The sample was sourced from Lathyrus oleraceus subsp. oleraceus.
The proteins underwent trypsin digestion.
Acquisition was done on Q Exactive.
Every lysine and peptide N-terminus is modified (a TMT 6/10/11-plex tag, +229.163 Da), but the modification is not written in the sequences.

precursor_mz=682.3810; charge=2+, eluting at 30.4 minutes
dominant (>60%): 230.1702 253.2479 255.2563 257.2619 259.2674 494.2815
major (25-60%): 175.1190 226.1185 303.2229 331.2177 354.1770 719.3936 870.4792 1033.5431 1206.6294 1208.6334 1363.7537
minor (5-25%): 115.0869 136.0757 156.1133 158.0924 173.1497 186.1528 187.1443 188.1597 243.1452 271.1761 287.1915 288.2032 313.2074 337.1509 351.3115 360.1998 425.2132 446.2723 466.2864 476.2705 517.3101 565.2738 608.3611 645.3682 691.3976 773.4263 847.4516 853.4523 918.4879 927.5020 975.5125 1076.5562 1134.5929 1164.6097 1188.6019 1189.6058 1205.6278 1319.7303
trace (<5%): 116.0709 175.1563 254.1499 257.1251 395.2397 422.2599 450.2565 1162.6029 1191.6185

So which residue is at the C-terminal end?
R = arginine.

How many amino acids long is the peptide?
It contains 10 residues.

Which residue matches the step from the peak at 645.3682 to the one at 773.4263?
They sit 128.0581 apart, and that matches glutamine (Q) (residue mass 128.0586).

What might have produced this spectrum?
TYPQQAGTIR
Assignment confidence: very high

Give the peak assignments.
175.1190 y1+ | 288.2032 y2+ | 446.2723 y4+ | 517.3101 y5+ | 645.3682 y6+ | 773.4263 y7+ | 870.4792 y8+ | 1033.5431 y9+ | 331.2177 b1+ | 494.2815 b2+ | 719.3936 b4+ | 847.4516 b5+ | 918.4879 b6+ | 975.5125 b7+ | 1076.5562 b8+ | 158.0924 y1-NH3+ | 271.1761 y2-NH3+ | 853.4523 y8-NH3+ | 476.2705 b2-H2O+ | 303.2229 a1+ | 466.2864 a2+ | 691.3976 a4+ | 1363.7537 precursor+ | 257.1251 internal QAG | 354.1770 internal PQQ | 425.2132 internal PQQA | 136.0757 immonium Y | 230.1702 cleaved tag

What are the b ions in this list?
b1, b2, b4, b5, b6, b7 and b8.

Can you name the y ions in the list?
y1, y2, y4, y5, y6, y7, y8 and y9.

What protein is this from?
Eukaryotic translation initiation factor 5A (KIW84_040257, A0A9D4X4R1, Pisum sativum), residues 19 to 28; number of other genes with the same peptide: 3.